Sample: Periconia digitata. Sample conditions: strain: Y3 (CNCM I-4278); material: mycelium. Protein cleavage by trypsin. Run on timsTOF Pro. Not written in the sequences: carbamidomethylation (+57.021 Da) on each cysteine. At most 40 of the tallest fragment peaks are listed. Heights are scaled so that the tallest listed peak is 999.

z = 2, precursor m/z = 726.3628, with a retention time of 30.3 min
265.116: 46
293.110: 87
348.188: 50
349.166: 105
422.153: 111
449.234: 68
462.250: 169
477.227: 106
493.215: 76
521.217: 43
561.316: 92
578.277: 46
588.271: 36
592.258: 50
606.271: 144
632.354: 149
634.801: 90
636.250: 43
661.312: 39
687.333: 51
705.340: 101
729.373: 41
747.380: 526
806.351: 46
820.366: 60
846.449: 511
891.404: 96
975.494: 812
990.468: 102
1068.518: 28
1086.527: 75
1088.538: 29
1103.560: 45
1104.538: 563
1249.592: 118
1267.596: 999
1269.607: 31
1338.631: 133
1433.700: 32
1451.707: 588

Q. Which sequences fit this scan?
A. LAYEEVDAVISDK
Estimated confidence: 0.99

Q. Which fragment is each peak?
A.
- 1267.60: y11
- 975.49: y9
- 1451.71: p
- 1104.54: y10
- 747.38: y7
- 846.45: y8
- 462.25: y4
- 632.35: y6
- 606.27: b5
- 1338.63: y12
- 1249.59: y11-H2O
- 422.15: int. YEE
- 477.23: b4
- 349.17: y3
- 990.47: b9
- 705.34: b6
- 891.40: b8
- 561.32: y5
- 293.11: int. YE
- 1086.53: y10-H2O
- 449.23: a4
- 820.37: b7
- 687.33: b6-H2O
- 348.19: b3
- 578.28: a5
- 265.12: int. YE-CO
- 1103.56: b10
- 521.22: int. YEEV
- 729.37: y7-H2O
- 661.31: y12-NH3(2+)